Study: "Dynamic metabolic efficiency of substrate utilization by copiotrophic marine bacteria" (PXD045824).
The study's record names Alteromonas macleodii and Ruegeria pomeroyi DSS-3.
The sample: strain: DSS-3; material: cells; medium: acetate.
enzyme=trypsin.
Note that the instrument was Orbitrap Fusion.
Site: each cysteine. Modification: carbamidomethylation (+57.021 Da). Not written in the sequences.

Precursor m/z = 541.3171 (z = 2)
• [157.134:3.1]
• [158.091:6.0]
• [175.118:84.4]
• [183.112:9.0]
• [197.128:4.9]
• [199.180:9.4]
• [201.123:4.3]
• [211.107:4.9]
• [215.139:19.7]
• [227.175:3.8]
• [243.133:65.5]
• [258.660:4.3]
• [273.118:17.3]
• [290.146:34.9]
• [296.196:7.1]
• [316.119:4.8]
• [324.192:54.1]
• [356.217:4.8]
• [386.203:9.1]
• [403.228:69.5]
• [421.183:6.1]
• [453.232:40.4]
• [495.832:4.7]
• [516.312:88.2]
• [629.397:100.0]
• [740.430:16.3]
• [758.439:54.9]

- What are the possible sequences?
  * [Gln->pyro-Glu]-QVLELLLDR 0.99

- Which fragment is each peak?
  m/z 158.091: y1-NH3
m/z 175.118: y1
m/z 183.112: a2
m/z 199.180: LL-CO internal
m/z 211.107: b2
m/z 215.139: LE-CO internal
m/z 227.175: LL internal
m/z 243.133: LE internal
m/z 258.660: y4^2+
m/z 273.118: y2-NH3
m/z 290.146: y2
m/z 296.196: a3
m/z 324.192: b3
m/z 356.217: LEL internal
m/z 386.203: y3-NH3
m/z 403.228: y3
m/z 453.232: b4
m/z 516.312: y4
m/z 629.397: y5
m/z 740.430: y6-H2O
m/z 758.439: y6